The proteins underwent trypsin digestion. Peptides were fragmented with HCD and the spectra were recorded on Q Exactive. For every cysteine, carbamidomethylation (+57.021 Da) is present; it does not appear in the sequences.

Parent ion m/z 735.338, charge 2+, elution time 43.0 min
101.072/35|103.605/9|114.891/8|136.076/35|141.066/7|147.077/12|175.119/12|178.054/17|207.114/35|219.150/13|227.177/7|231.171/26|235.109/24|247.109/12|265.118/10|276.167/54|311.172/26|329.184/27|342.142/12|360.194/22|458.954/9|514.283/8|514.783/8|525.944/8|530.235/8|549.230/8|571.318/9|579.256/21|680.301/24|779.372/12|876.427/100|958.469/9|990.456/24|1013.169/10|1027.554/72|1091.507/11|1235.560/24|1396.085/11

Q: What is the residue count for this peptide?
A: It has 14 residues.

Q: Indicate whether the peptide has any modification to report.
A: None to report.

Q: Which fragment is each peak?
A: {"imm. Y": 136.076, "y1": 175.119, "a2": 207.114, "b2": 235.109, "y2": 276.167, "internal-NPV": 311.172, "y5": 579.256, "y6": 680.301, "y7": 779.372, "y8": 876.427, "y9": 990.456, "y10": 1091.507, "y12": 1235.560}

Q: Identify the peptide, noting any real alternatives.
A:
- YASGTNPVTGMDTR (prob. 99%)

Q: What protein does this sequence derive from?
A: Thylakoid lumenal protein TL20.3, chloroplastic (AXG93_2556s1120, A0A176VEU9), residues 180 to 193.

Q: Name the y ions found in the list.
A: y1, y2, y5, y6, y7, y8, y9, y10 and y12.